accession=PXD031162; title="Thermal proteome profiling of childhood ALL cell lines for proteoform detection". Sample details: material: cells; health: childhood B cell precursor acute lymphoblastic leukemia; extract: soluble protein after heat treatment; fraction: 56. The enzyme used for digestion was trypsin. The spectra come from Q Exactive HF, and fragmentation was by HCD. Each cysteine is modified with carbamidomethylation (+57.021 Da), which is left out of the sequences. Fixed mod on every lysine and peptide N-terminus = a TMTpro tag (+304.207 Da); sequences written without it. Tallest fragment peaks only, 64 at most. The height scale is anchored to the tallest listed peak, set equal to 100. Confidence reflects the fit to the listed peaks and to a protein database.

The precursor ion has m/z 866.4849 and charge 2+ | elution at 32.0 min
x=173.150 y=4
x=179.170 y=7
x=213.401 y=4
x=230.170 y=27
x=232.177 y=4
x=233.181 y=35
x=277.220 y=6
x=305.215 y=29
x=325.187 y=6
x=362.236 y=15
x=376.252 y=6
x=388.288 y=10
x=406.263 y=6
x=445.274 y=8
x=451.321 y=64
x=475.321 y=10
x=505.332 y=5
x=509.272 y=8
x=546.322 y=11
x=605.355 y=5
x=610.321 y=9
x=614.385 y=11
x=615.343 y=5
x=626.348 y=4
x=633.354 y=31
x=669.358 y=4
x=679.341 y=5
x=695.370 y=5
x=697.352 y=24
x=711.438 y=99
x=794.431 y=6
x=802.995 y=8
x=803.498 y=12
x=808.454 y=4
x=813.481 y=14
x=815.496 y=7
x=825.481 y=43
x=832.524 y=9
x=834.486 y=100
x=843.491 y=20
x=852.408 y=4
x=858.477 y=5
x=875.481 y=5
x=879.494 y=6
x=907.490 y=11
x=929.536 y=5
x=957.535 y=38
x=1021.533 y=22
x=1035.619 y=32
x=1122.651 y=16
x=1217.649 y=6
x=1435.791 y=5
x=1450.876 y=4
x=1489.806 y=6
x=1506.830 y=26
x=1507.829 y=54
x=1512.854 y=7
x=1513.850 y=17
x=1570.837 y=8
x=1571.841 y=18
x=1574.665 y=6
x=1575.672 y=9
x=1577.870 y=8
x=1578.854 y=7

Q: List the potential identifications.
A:
* GM(+15.99)TSPINPYK (0.99)

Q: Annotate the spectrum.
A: 305.215 is cleaved tag | 325.187 is internal PIN | 362.236 is b1 | 445.274 is b2-64 | 451.321 is y1 | 509.272 is b2 | 546.322 is b3-64 | 610.321 is b3 | 614.385 is y2 | 633.354 is b4-64 | 669.358 is a4 | 679.341 is b4-18 | 697.352 is b4 | 711.438 is y3 | 808.454 is y4-17 | 825.481 is y4 | 834.486 is precursor-64(2+) | 843.491 is b6-64 | 879.494 is a6 | 907.490 is b6 | 957.535 is b7-64 | 1021.533 is b7 | 1035.619 is y6 | 1122.651 is y7 | 1217.649 is b9-64